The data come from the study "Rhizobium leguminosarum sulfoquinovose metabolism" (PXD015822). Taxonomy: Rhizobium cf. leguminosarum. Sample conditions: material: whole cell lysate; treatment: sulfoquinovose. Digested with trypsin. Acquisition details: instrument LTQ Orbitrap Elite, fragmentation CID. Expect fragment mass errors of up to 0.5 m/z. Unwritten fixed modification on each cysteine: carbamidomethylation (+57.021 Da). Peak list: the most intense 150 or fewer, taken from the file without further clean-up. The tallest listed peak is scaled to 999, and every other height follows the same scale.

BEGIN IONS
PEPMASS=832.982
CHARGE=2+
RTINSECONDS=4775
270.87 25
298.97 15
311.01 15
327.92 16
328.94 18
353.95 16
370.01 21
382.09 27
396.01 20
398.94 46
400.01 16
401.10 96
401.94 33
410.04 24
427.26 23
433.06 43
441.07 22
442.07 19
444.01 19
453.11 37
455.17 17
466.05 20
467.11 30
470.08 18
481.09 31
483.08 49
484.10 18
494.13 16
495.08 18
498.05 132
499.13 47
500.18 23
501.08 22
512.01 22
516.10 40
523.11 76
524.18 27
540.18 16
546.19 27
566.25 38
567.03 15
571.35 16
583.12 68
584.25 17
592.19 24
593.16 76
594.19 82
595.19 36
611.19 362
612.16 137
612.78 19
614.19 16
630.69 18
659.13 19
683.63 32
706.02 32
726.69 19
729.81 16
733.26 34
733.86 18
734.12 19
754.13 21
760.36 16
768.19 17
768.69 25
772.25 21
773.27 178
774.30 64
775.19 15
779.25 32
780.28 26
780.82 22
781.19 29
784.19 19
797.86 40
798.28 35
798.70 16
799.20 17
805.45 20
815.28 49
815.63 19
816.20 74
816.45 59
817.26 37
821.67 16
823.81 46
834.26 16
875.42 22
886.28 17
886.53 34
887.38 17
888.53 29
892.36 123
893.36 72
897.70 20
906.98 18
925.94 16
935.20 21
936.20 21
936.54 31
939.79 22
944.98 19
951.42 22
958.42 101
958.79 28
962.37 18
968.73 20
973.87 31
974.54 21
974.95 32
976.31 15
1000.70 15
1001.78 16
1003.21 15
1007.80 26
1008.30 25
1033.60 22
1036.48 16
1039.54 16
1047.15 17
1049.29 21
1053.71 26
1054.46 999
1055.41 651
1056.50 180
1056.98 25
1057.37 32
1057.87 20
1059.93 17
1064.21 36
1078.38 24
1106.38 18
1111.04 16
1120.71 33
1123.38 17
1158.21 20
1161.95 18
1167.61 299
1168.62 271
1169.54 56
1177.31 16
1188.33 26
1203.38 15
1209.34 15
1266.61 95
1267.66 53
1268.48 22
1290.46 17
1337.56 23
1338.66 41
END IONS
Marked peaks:
773.27,y7
1054.46,y10 +PAI
1167.61,y11 +L
1266.61,y12 +V
498.05,b6
611.19,b7 +L
779.25,b9 +PA
892.36,b10 +I
382.09,b5-NH3
481.09,b6-NH3
593.16,b7-H2O
594.19,b7-NH3
875.42,b10-NH3
583.12,a7
499.13,b6+i
595.19,b7-NH3+i
612.16,b7+i
774.30,y7+i
893.36,b10+i
1055.41,y10+i
1168.62,y11+i
1267.66,y12+i
Call: AGAQAVLPAIPVTDTLK
Est. probability: 99%
Other contenders: none
Mods: none; Chemical formula: C75H129N19O23; Monoisotopic mass: 1663.9509 Da; Residues whose order the peaks leave open: A1-A5, P8-A9, P11-K17